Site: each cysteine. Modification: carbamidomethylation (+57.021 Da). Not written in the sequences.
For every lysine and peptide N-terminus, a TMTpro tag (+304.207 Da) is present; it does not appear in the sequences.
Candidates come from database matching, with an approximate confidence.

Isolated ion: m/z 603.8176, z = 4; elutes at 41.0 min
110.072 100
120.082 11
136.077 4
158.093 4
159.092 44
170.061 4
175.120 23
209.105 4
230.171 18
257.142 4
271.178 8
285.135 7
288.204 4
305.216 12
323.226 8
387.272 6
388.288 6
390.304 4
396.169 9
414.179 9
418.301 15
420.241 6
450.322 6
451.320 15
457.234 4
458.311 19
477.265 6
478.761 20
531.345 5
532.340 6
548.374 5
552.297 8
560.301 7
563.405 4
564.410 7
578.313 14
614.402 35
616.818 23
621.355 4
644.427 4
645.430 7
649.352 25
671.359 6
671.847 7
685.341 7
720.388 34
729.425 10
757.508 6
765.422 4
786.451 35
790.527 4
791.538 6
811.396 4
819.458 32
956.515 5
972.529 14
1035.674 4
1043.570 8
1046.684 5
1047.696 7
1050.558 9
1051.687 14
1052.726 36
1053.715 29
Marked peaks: 110.072 is imm(H), 120.082 is imm(F), 158.093 is y(1)-17, 159.092 is imm(W), 175.120 is y(1), 209.105 is HA internal, 257.142 is HF-28 internal, 271.178 is y(2)-17, 285.135 is HF internal, 288.204 is y(2), 305.216 is whole tag, 387.272 is y(3), 396.169 is HFE-18 internal, 414.179 is HFE internal, 420.241 is b(1), 457.234 is b(10)(3+), 458.311 is y(4), 477.265 is b(2), 478.761 is b(7)(2+), 552.297 is b(8)(2+), 560.301 is b(3)-18, 578.313 is b(3), 614.402 is y(6), 616.818 is b(9)(2+), 621.355 is a(4), 649.352 is b(4), 685.341 is b(10)(2+), 720.388 is b(5), 729.425 is y(7), 786.451 is y(8), 819.458 is b(6), 956.515 is b(7), 972.529 is y(9), 1043.570 is y(10)
Hits:
- DGTAAVHFEHAWGDGVAVLR: 99%
Mods: only the fixed ones
Elemental formula: C102[13C]7H163N29[15N]2O31
Theoretical neutral mass: 2411.2307 Da
Precursor error: +4.4 ppm
Share of listed intensity explained: 69%
Bond coverage: 18 of 19
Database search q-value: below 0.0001
Source protein: Carnitine O-palmitoyltransferase 2, mitochondrial (Cpt2, P52825)
Location: 363-382
Precursor neutral mass: 2411.241 Da
Residues whose order the peaks leave open: G15-V16

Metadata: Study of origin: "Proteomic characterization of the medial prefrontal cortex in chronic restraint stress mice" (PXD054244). This sample is of Mus musculus origin. Experimental condition: material: medial prefrontal cortex. Proteolytic enzyme: trypsin. For these measurements the instrument was Orbitrap Fusion Lumos.